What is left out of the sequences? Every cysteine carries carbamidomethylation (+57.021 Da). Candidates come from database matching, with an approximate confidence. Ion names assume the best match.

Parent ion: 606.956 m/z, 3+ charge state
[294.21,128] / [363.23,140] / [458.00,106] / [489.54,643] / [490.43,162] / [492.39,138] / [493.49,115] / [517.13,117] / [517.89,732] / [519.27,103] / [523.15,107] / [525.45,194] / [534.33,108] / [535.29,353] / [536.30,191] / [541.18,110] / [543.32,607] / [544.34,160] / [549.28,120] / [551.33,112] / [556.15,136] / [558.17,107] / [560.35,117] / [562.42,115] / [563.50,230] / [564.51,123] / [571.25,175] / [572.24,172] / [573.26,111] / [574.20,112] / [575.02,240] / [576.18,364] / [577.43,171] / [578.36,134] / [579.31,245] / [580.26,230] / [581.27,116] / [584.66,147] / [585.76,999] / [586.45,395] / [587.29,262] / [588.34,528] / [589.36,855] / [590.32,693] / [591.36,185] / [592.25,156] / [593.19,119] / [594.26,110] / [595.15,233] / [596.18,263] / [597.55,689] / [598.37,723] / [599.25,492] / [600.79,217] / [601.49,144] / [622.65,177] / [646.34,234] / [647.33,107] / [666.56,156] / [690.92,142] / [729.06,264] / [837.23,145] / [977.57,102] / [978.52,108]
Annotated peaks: 363.23 -> y3 +SEK, 549.28 -> y5 +AD, 646.34 -> y6 +P, 622.65 -> y11++, 690.92 -> y12++ +H, 576.18 -> b5, 458.00 -> b8++ +PIQ, 523.15 -> b9++ +M, 729.06 -> b13++, 647.33 -> y6 isotope
Assignment: PGM(+15.99)HHPIQMKPADSEK, high, 85%
Modified residues: oxidation on M3; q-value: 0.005; Observed mass: 1817.846 Da; Cleavage: one end was not made by the enzyme; Order not shown by the fragments: P1-H4, P6-Q8, A12-D13, S14-K16

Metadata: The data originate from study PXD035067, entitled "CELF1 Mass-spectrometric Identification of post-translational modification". The sample derives from Homo sapiens. The sample: strain: MCF-10A; material: cells, GFP-CELF1 immunoprecipitate gel band; genotype: overexpression of GFP-tagged wild-type CELF1; extract: trypsin digest. The protein sample was treated with trypsin for digestion. These are CID spectra acquired on Orbitrap Fusion Lumos. The fragment scans are low resolution (about ±0.5 m/z).